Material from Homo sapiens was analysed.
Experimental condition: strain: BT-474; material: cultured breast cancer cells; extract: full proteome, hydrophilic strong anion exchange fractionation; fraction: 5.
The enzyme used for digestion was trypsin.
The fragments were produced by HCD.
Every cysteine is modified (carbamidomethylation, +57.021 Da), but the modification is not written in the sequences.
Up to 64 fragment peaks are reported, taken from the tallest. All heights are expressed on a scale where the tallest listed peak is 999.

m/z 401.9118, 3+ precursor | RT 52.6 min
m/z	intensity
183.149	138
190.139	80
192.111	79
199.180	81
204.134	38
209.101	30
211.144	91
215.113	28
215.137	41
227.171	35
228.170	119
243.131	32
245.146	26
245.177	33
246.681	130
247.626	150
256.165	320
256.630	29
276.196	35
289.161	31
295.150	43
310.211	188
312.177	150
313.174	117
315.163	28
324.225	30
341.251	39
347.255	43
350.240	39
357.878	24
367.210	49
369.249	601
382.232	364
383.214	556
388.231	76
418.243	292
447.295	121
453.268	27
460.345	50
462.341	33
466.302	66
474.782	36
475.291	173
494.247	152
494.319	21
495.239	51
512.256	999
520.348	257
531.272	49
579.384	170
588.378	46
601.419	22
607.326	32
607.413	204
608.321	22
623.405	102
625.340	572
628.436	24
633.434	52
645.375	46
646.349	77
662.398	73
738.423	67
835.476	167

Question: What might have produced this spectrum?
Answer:
1. [Carbamyl]-LVIPILEAHR (prob. 99%)

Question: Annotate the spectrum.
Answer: 512.256 = y4, 369.249 = b3, 625.340 = y5, 383.214 = y3, 256.165 = b2, 418.243 = y7++, 310.211 = int. VIP, 579.384 = b5, 835.476 = y7, 494.247 = y4-H2O, 247.626 = y4-H2O++, 312.177 = y2, 183.149 = int. IP-CO, 228.170 = a2, 313.174 = y5++, 211.144 = int. IP, 192.111 = y3++, 738.423 = y6, 466.302 = b4, 295.150 = y2-NH3, 215.137 = int. LE-CO, 341.251 = a3, 474.782 = y8++, 243.131 = int. LE, 607.326 = y5-H2O, 209.101 = int. AH, 324.225 = int. IPI, 256.630 = y4++, 453.268 = int. PILE

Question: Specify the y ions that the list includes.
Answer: y2, y3, y4, y5, y6, y7 and y8.

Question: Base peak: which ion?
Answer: Identity of m/z 512.256: y4 - the last 4 residues (EAHR), charge 1+.